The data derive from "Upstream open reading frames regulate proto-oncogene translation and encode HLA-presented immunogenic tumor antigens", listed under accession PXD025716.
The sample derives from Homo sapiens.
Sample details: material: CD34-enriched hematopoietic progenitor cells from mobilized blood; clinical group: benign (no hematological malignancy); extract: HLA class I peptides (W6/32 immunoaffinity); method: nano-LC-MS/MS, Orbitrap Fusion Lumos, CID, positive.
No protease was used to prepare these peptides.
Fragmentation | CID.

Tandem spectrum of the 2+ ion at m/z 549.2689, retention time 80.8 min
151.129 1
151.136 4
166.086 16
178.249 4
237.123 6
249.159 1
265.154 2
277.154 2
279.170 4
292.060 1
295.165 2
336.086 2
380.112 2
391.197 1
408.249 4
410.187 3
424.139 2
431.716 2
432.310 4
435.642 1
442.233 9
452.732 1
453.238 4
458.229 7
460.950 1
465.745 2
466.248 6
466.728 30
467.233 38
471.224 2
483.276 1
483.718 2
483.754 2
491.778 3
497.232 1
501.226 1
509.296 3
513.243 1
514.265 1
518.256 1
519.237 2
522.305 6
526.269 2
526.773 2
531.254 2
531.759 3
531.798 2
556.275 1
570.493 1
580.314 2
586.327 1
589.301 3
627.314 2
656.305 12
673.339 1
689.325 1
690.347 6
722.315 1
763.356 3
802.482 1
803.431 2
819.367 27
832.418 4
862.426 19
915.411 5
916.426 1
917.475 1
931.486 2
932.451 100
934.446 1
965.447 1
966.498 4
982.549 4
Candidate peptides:
1. FPPEANYLF (prob. 0.99)
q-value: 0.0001 | Protein: Serine/threonine-protein phosphatase PP1-beta catalytic subunit (PPP1CB, P62140) | Protein's organism: Homo sapiens | Measured neutral mass: 1096.523 Da | Order taken from the database: F1-E4
Annotation: y1 at 166.09; internal YL-28 at 249.16; internal YL at 277.15; y2 at 279.17; internal NYL at 391.20; y3 at 442.23; b4 at 471.22; y4 at 556.28; y5 at 627.31; b6 at 656.31; b7 at 819.37; b8 at 932.45
Further peaks fit a co-eluting peptide: FHSFPFVAF, charge 2, m/z 549.77; its peaks: y2 at 237.12; b4 at 519.24; y5 at 580.31; b6 at 763.36; b7 at 862.43